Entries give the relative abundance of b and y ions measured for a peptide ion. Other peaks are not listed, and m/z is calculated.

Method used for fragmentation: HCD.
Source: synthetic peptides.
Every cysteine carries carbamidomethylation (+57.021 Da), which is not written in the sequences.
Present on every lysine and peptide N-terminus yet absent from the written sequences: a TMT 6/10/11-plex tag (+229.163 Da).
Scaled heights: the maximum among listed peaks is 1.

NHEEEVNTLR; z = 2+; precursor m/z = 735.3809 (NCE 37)
175.119 [1.00] y1;
288.203 [0.15] y2;
344.213 [0.83] b1;
389.251 [0.13] y3;
434.704 [0.89] b5++;
481.272 [0.36] b2;
484.238 [0.22] b6++;
503.294 [0.15] y4;
541.259 [0.35] b7++;
563.778 [0.09] y9++;
591.783 [0.10] b8++;
602.362 [0.41] y5;
610.315 [0.33] b3;
731.405 [0.30] y6;
739.357 [0.35] b4;
860.447 [0.47] y7;
868.400 [0.46] b5;
967.468 [0.26] b6;
989.490 [0.40] y8;
1081.511 [0.24] b7;
1126.549 [0.47] y9;
1182.559 [0.08] b8;
1295.643 [0.28] b9

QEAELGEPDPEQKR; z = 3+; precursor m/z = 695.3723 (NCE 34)
175.119 [0.04] y1;
330.721 [0.03] y3++;
358.229 [0.03] b1;
443.769 [1.00] y5++;
487.271 [0.04] b2;
549.809 [0.11] y7++;
558.308 [0.02] b3;
687.351 [0.09] b4;
699.383 [0.02] y10++;
799.423 [0.01] y12++;
800.435 [0.04] b5;
857.457 [0.04] b6;
863.944 [0.02] y13++;
886.531 [0.04] y5;
955.499 [0.02] b13++;
986.499 [0.09] b7;
1198.579 [0.17] b9

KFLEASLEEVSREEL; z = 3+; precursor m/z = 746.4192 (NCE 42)
132.102 [0.08] y1;
294.218 [0.36] b1++;
367.752 [0.53] b2++;
424.294 [0.44] b3++;
488.815 [1.00] b4++;
524.334 [0.47] b5++;
546.288 [0.05] y4;
567.850 [0.61] b6++;
587.428 [0.13] b1;
624.392 [0.20] b7++;
633.320 [0.12] y5;
688.913 [0.38] b8++;
732.389 [0.17] y6;
734.497 [0.05] b2;
753.434 [0.25] b9++;
802.969 [0.02] b10++;
846.485 [0.02] b11++;
847.581 [0.04] b3;
861.431 [0.17] y7;
976.623 [0.07] b4;
990.474 [0.18] y8;
1047.660 [0.04] b5;
1103.558 [0.08] y9;
1134.692 [0.04] b6;
1190.590 [0.09] y10;
1261.627 [0.13] y11;
1376.819 [0.01] b8;
1390.670 [0.07] y12;
1503.754 [0.02] y13;
1650.822 [0.02] y14